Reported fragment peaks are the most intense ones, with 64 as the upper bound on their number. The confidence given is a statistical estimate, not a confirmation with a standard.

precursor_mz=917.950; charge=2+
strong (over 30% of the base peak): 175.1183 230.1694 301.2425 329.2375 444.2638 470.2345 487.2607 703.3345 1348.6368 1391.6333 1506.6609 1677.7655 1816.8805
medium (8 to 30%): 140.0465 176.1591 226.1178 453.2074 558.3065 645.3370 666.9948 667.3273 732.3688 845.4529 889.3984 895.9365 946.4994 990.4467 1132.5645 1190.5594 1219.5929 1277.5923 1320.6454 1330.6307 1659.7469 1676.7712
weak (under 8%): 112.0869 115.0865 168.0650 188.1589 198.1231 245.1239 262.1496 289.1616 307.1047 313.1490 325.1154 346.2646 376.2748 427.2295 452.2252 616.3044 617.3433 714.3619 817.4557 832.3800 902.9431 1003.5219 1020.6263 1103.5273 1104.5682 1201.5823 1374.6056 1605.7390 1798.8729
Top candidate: [TMT6plex]-VDNSSLTGESEPQSR
Est. probability: 99%
Other contenders: -
PTMs: a TMT 6/10/11-plex tag on the N-terminus | Formula: C71[13C]4H124N21[15N]O31 | Share of listed intensity explained: 77% | Bond coverage: 13 of 14 | Taxon: Nematostella vectensis
Ion assignments: y4 487.2607, b2 444.2638, intact tag 230.1694, y13 1391.6333, b11 1348.6368, y1 175.1183, y4-NH3 470.2345, y14 1506.6609, a1 301.2425, b1 329.2375, y6 703.3345, int. PQ 226.1178, b6 845.4529, b9 1132.5645, y9 990.4467, b7 946.4994, b5 732.3688, b3 558.3065, y11 1190.5594, y12 1277.5923, b10 1219.5929, y8 889.3984, a11 1320.6454, b4 645.3370, b11-H2O 1330.6307, int. PQS 313.1490, a6 817.4557, b8 1003.5219, y2 262.1496, y10 1103.5273, a4 617.3433, y13-NH3 1374.6056, y5 616.3044, Imm-R-NH3 112.0869, y2-NH3 245.1239, b5-H2O 714.3619, y7 832.3800, a9 1104.5682, int. PQ-CO 198.1231, b10-H2O 1201.5823

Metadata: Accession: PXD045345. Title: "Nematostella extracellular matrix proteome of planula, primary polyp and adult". Source organism: Nematostella vectensis. The sample: material: decellularized mesoglea (extracellular matrix). The protein sample was treated with trypsin for digestion. Data were collected on Q Exactive.